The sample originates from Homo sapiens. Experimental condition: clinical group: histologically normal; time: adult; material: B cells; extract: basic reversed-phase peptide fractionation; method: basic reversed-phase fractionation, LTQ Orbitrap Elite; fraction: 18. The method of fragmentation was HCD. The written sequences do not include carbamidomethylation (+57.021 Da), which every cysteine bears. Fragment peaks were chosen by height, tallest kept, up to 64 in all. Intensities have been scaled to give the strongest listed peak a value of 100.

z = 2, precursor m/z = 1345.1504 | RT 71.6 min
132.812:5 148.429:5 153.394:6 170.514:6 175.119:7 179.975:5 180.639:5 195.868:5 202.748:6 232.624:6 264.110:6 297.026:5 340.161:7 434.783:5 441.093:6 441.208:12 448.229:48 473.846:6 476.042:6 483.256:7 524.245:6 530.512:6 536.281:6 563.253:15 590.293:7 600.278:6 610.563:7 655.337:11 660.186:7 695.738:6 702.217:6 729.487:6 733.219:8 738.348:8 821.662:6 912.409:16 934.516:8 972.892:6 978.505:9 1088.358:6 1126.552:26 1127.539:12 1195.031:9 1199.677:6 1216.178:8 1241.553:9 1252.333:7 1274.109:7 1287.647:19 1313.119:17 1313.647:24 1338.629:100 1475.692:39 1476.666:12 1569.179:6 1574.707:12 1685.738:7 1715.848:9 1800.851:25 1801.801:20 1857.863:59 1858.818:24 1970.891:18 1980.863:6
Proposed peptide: GTGAAM[+15.9949]LTLGPEVHPDTIYSVDWSR
Posterior probability: 90%
Other candidates: -
PTMs: oxidation on M6
Formula: C118H181N31O39S
Theoretical neutral mass: 2688.2854 Da
From protein: Coronin-1A (CORO1A, P31146)
Taxon: Homo sapiens
What each peak is:
132.812 5 ?
148.429 5 ?
153.394 6 ?
170.514 6 ?
175.119 7 y1
179.975 5 ?
180.639 5 ?
195.868 5 ?
202.748 6 ?
232.624 6 ?
264.110 6 ?
297.026 5 ?
340.161 7 b5-H2O
434.783 5 ?
441.093 6 ?
441.208 12 b6-CH4SO
448.229 48 y3
473.846 6 ?
476.042 6 ?
483.256 7 ?
524.245 6 ?
530.512 6 ?
536.281 6 ?
563.253 15 y4
590.293 7 ?
600.278 6 b7-H2O
610.563 7 ?
655.337 11 b8-CH4SO
660.186 7 ?
695.738 6 ?
702.217 6 ?
729.487 6 ?
733.219 8 ?
738.348 8 y12++
821.662 6 ?
912.409 16 y7
934.516 8 ?
972.892 6 ?
978.505 9 ?
1088.358 6 ?
1126.552 26 y9
1127.539 12 ?
1195.031 9 ?
1199.677 6 ?
1216.178 8 ?
1241.553 9 ?
1252.333 7 ?
1274.109 7 ?
1287.647 19 ?
1313.119 17 ?
1313.647 24 ?
1338.629 100 y11
1475.692 39 y12
1476.666 12 ?
1569.179 6 ?
1574.707 12 ?
1685.738 7 ?
1715.848 9 ?
1800.851 25 y15
1801.801 20 ?
1857.863 59 y16
1858.818 24 ?
1970.891 18 ?
1980.863 6 ?